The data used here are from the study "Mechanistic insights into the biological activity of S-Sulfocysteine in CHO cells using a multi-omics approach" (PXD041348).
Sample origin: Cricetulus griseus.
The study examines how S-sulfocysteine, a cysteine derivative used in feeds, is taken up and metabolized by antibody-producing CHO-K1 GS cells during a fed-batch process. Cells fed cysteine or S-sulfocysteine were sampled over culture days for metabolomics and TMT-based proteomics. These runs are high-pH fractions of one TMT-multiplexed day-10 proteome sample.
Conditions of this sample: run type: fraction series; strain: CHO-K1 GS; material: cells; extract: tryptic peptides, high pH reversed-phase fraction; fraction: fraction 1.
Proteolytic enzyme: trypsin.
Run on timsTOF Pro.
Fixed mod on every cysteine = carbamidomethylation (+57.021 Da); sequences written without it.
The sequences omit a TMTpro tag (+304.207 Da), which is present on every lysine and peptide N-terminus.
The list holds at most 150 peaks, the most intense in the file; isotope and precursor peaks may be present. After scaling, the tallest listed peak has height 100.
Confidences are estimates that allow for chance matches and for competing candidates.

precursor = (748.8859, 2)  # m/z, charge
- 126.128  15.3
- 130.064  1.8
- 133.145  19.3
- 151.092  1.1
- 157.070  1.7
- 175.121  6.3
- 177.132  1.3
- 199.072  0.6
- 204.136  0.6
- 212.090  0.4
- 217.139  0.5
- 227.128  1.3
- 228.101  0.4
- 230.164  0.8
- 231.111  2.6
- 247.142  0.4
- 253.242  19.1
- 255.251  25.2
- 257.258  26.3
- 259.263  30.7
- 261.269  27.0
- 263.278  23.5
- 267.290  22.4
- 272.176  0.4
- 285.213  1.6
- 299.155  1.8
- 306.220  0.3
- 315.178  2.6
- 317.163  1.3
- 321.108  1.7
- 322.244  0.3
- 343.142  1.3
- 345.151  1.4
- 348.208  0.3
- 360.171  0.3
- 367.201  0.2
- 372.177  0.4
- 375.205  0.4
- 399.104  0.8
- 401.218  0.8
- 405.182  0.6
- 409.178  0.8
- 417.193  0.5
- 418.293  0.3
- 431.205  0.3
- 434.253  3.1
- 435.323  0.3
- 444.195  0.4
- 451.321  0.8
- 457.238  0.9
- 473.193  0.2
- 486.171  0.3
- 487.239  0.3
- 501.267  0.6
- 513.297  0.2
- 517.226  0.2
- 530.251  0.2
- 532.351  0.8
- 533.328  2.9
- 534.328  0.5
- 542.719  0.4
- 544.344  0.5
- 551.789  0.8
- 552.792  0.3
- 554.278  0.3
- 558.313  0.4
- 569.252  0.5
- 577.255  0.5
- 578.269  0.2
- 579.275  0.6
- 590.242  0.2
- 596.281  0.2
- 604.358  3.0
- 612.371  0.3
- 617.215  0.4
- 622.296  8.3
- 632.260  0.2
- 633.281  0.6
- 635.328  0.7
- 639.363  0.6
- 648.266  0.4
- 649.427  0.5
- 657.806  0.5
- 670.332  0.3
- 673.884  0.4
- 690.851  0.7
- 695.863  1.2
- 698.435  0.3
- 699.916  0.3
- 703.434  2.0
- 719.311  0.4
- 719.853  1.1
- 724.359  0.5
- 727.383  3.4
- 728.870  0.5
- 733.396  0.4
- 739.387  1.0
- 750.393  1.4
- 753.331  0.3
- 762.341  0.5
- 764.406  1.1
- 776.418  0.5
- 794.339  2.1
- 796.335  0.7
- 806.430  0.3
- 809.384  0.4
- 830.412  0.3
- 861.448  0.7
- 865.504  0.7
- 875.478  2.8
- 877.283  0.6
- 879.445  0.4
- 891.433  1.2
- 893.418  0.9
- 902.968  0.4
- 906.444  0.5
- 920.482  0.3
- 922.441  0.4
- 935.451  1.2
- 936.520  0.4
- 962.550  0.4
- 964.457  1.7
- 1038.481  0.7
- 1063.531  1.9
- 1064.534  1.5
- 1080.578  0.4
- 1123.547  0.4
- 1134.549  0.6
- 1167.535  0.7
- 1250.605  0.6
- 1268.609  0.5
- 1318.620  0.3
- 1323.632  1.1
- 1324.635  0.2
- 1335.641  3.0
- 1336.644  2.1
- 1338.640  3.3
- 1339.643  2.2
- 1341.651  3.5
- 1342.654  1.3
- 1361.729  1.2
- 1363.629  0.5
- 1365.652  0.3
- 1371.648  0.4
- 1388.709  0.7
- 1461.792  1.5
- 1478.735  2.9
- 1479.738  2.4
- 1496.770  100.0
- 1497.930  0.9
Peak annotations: 1496.770: precursor, 133.145: tag reporter, 126.128: tag reporter, 622.296: y6, 175.121: y1, 434.253: b1, 604.358: b3, 533.328: b2, 875.478: b6, 794.339: y8, 703.434: b4, 1063.531: y11, 964.457: y10, 1064.534: y11 iso1, 893.418: y9, 417.193: y4-NH3, 534.328: b2 iso1, 719.311: y7-H2O, 360.171: y3-NH3
Candidate peptides: {"EVAVGDSTGMAR": 0.90}
Precursor error: -3.5 ppm
Matched intensity: 39%
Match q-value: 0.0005
Protein: protein-lysine 6-oxidase (Loxl1, A0A8C2MFG0)
Position in protein: 130-141
Precursor neutral mass: 1495.757 Da